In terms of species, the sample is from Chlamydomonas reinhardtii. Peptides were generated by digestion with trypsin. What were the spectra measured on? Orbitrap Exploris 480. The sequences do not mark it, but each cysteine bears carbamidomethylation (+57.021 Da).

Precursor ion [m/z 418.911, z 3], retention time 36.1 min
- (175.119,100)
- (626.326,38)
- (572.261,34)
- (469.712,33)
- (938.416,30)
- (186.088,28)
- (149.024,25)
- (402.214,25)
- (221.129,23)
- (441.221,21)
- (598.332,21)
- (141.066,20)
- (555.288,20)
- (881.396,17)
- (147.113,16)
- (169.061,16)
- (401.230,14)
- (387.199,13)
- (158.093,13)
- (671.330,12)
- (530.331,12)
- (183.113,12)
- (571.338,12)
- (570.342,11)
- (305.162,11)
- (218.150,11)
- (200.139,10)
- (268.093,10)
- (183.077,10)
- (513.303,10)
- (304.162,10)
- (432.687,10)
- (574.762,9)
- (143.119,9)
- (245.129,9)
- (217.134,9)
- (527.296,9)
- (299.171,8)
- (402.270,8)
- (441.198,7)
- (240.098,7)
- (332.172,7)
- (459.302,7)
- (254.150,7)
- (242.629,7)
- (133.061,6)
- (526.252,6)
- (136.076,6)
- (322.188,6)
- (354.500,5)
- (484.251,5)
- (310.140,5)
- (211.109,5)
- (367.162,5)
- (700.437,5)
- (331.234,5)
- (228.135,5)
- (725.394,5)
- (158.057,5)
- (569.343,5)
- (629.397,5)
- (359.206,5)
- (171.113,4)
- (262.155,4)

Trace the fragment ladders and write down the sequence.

A precursor at m/z 418.911 with charge 3+ means a neutral mass of 1253.711 Da.

y ladder (C-terminus first), start = water + proton (19.018):
y1 147.113: +128.095 = K
y2 218.150: +71.037 = A
y3 331.234: +113.084 = L/I
y4 402.270: +71.036 = A
y5 530.331: +128.061 = Q
y6 629.397: +99.066 = V
y7 700.437: +71.040 = A
Last y -> MH+ (whole peptide): 554.28 = an open gap

b series, reading in from the N-terminus, initial value a proton (1.007):
b 387.199: +386.192 = an open gap
b 484.251: +97.052 = P
b 555.288: +71.037 = A
b 626.326: +71.038 = A
b 725.394: +99.068 = V

Putting the steps together: [386.192]PAAVQALAK. This is not a full sequence. L stands for leucine or isoleucine, which have the same mass.

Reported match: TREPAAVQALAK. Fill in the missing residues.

Gap 386.192 -> TRE (386.191)
Peptide mass: 1253.709 Da (calculated).

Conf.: 0.99
Peak assignments:
b6	626.326
a6	598.332
b5	555.288
y1	147.113
b3	387.199
y5	530.331
y2	218.150
y2-H2O	200.139
y5-NH3	513.303
a5	527.296
y4	402.270
b4(2+)	242.629
b4	484.251
y7	700.437
y3	331.234
b7	725.394
y6	629.397
a3	359.206